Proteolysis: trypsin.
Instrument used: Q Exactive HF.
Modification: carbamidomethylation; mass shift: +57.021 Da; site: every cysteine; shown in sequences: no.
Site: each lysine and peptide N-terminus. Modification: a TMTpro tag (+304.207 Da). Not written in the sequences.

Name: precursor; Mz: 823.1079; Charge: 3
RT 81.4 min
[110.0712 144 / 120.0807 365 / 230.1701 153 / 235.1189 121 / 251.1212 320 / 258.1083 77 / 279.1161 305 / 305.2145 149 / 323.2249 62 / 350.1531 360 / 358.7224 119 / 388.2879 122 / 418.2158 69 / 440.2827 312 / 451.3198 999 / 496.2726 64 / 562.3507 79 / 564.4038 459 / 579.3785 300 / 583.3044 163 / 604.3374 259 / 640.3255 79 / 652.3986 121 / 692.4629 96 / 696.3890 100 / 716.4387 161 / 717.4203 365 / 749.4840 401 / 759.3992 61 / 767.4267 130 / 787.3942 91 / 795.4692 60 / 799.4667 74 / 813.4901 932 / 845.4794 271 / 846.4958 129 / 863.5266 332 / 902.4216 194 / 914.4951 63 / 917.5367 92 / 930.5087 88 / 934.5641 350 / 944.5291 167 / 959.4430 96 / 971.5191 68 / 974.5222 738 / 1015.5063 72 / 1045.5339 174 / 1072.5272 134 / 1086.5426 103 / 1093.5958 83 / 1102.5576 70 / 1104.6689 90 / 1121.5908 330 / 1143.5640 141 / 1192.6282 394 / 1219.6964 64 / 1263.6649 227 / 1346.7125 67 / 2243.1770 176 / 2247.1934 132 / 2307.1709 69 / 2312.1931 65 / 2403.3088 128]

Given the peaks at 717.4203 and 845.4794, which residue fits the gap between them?
For a gap of 128.0591, the match is glutamine (Q), with residue mass 128.0586.

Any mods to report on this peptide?
Yes. Reportable: oxidation on M10.

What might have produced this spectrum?
GNQLQEFAAM[Oxidation]LMPHQK
Probability: 95%

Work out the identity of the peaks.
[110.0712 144 immonium H / 120.0807 365 immonium F / 230.1701 153 ? / 235.1189 121 int PH / 251.1212 320 ? / 258.1083 77 int QE / 279.1161 305 ? / 305.2145 149 cleaved tag / 323.2249 62 ? / 350.1531 360 ? / 358.7224 119 y3²⁺ / 388.2879 122 ? / 418.2158 69 ? / 440.2827 312 ? / 451.3198 999 y1 / 496.2726 64 ? / 562.3507 79 y2-NH3 / 564.4038 459 ? / 579.3785 300 y2 / 583.3044 163 ? / 604.3374 259 b3 / 640.3255 79 ? / 652.3986 121 ? / 692.4629 96 ? / 696.3890 100 ? / 716.4387 161 y3 / 717.4203 365 b4 / 749.4840 401 ? / 759.3992 61 ? / 767.4267 130 ? / 787.3942 91 ? / 795.4692 60 ? / 799.4667 74 ? / 813.4901 932 y4 / 845.4794 271 b5 / 846.4958 129 ? / 863.5266 332 ? / 902.4216 194 ? / 914.4951 63 ? / 917.5367 92 ? / 930.5087 88 ? / 934.5641 350 ? / 944.5291 167 y5 / 959.4430 96 ? / 971.5191 68 ? / 974.5222 738 b6 / 1015.5063 72 ? / 1045.5339 174 ? / 1072.5272 134 ? / 1086.5426 103 ? / 1093.5958 83 a7 / 1102.5576 70 ? / 1104.6689 90 ? / 1121.5908 330 b7 / 1143.5640 141 ? / 1192.6282 394 b8 / 1219.6964 64 ? / 1263.6649 227 b9 / 1346.7125 67 y9 / 2243.1770 176 ? / 2247.1934 132 ? / 2307.1709 69 ? / 2312.1931 65 ? / 2403.3088 128 ?]

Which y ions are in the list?
y1, y2, y3, y4, y5 and y9.

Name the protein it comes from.
COP9 signalosome complex subunit 4 (Cops4, Q68FS2), residues 275 to 290.